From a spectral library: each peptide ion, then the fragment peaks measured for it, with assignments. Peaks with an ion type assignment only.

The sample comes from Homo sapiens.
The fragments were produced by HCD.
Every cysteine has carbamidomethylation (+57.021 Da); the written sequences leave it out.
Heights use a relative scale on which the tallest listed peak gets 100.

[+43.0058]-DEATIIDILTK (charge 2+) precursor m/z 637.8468
88.0391 14 immonium D
102.0547 43 immonium E
129.1016 13 y1-H2O
130.0856 9 y1-NH3
131.0445 31 a1
145.0971 2 int(AT-CO)
147.1118 19 y1
155.0810 4 int(AT-H2O)
159.0391 85 b1
173.0906 12 int(AT)
183.0753 3 int(EA-H2O)
187.1435 11 int(TI-CO)
197.1271 6 int(TI-H2O)
199.1794 1 int(II-CO)
201.0861 6 int(EA)
201.1222 4 int(ID-CO)
215.1382 13 int(TI)
227.1739 5 int(II)
229.1165 8 int(ID)
230.1488 7 y2-H2O
248.1591 36 y2
260.0864 2 a2
270.0699 10 b2-H2O
284.1220 9 int(EAT-H2O)
288.0809 100 b2
302.1333 3 int(EAT)
328.2220 2 int(TII)
331.1230 6 a3
341.1078 4 b3-H2O
342.1997 30 int(IID)
343.2337 2 y3-H2O
359.1175 41 b3
361.2425 32 y3
442.1540 55 b4-H2O
443.2474 20 int(TIID)
455.2852 10 int(IIDI)
460.1652 16 b4
474.3263 26 y4
485.3013 13 y9-H2O++
555.2380 16 b5-H2O
589.3530 34 y5
684.4226 5 y6-H2O
686.3261 2 b6
702.4349 81 y6
815.5195 50 y7
898.5479 2 y8-H2O
916.5657 63 y8
969.5917 9 y9-H2O
987.6003 20 y9
1116.6416 2 y10
Assignment confidence: 99%

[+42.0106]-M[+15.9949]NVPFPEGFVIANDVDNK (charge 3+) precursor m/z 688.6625
120.0805 24 immonium F
129.1018 10 y1-H2O
147.1116 5 y1
162.0577 3 a1
186.1232 42 int(NV-CO)
190.0527 100 b1
199.1066 5 int(PE-CO)
214.1178 4 int(NV)
217.1332 39 int(PF-CO)
227.1023 9 int(PE)
240.0965 4 b2-CH4SO
245.1271 28 int(PF)
261.1539 11 y2
284.1223 11 int(PEG)
304.0949 81 b2
375.1693 39 a3
376.1778 10 y3
403.1599 47 b3
431.1900 18 int(FPEG)
471.2218 9 int(PFPE)
528.2418 5 int(PFPEG)
530.2629 24 int(PEGFV)
590.2705 6 y5
643.3384 6 int(PEGFVI)
675.3154 22 int(PFPEGF)
704.3181 25 y6
709.3458 48 y13++
774.3768 10 y14-NH3++
775.3562 70 y7
831.4010 8 y15++
888.4409 59 y8
987.5081 18 y9
1191.6029 19 y11
1417.7010 33 y13
Assignment confidence: 99%

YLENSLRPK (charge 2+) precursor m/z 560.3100
112.0877 1 immonium R-NH3
129.1034 8 y1-H2O
130.0869 3 y1-NH3
136.0767 75 immonium Y
147.1136 3 y1
215.1403 4 int(LE-CO)
226.0835 4 int(EN-H2O)
226.1567 5 y2-H2O
243.1358 4 int(LE)
244.0948 2 int(EN)
244.1672 11 y2
249.1615 100 a2
270.1936 2 int(LR)
277.1566 17 b2
357.2245 4 int(SLR)
400.2692 8 y3
406.1995 2 b3
471.2704 5 int(NSLR)
513.3546 8 y4
582.3776 2 y5-H2O
696.4256 1 y6-H2O
697.4015 10 y6-NH3
714.4304 39 y6
825.4631 10 y7-H2O
826.4534 14 y7-NH3
843.4749 53 y7
876.4632 7 b7
956.5622 7 y8
Assignment confidence: 90%